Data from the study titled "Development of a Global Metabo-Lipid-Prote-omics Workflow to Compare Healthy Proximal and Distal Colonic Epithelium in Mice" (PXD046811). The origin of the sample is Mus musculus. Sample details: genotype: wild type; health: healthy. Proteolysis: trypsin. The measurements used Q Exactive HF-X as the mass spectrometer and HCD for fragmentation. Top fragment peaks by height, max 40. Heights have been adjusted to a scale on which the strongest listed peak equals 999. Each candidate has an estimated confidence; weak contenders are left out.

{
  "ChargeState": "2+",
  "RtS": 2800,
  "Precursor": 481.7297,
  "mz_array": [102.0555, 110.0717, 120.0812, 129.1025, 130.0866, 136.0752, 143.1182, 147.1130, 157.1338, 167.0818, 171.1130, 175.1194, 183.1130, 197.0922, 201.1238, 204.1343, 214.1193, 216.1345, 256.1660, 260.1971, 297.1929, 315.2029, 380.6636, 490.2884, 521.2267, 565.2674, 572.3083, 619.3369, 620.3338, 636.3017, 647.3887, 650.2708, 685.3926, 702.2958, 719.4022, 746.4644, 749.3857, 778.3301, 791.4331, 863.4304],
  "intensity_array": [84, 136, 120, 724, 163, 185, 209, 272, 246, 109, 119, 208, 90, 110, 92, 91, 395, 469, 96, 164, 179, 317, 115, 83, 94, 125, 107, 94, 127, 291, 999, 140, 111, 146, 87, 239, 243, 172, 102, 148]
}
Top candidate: ALQEWC(cam)R (prob. 90%)
Theoretical neutral mass: 961.4440 Da
Precursor mass error: +0.9 ppm
Backbone bonds with an ion: 4 of 6
From protein: MICAL-like protein 2 (Micall2, Q3TN34)
Species: Mus musculus
Precursor neutral mass: 961.445 Da
Fragment matches: 157.1338 = a(2), 175.1194 = y(1), 778.3301 = y(5), 650.2708 = y(4), 380.6636 = y(5)-H2O^2+, 521.2267 = y(3), 102.0555 = Imm-E
Further peaks fit a co-eluting peptide: VNLAM(ox)DVGK, charge 2, m/z 481.75; its peaks: 147.1130 = y(1), 204.1343 = y(2), 214.1193 = b(2), 565.2674 = y(5), 636.3017 = y(6), 749.3857 = y(7), 863.4304 = y(8)